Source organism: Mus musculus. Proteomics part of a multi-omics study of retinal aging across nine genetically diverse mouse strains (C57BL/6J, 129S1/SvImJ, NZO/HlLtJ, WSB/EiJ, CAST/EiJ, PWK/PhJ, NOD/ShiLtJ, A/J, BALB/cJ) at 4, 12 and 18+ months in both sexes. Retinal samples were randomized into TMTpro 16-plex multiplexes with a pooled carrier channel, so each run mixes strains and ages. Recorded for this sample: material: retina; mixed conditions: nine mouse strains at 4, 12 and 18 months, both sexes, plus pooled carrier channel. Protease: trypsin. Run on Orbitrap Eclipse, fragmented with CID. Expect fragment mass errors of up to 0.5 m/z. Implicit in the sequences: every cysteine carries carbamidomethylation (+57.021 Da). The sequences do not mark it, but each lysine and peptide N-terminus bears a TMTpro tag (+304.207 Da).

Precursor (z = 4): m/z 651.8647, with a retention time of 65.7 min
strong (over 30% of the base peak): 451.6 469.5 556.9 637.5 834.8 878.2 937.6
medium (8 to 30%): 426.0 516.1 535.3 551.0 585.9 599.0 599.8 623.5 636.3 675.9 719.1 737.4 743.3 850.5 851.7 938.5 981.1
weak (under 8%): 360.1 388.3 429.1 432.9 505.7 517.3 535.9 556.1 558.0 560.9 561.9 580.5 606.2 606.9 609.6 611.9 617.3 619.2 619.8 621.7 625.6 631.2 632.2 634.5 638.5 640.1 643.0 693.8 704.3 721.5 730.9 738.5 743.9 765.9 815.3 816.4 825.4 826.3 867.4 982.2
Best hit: TVTMISPEDEQKGEK
Confidence: 99%
Alternative assignments: -
Modified residues: only the fixed ones
Formula: C94[13C]21H193N21[15N]6O37S
Fragment annotation: y9++ = 834.8 | y9+++ = 556.9 | y3 = 637.5 | b6 = 937.6 | b6++ = 469.5 | y10++ = 878.2 | y10+++ = 585.9 | b5 = 850.5 | b4 = 737.4 | b6 isotope = 938.5 | y4++ = 535.3 | b5++ = 426.0 | b5 isotope = 851.7 | y11+++ = 623.5 | y3 isotope = 638.5 | b4 isotope = 738.5 | y7++ = 721.5 | b10++ = 704.3 | y2 = 580.5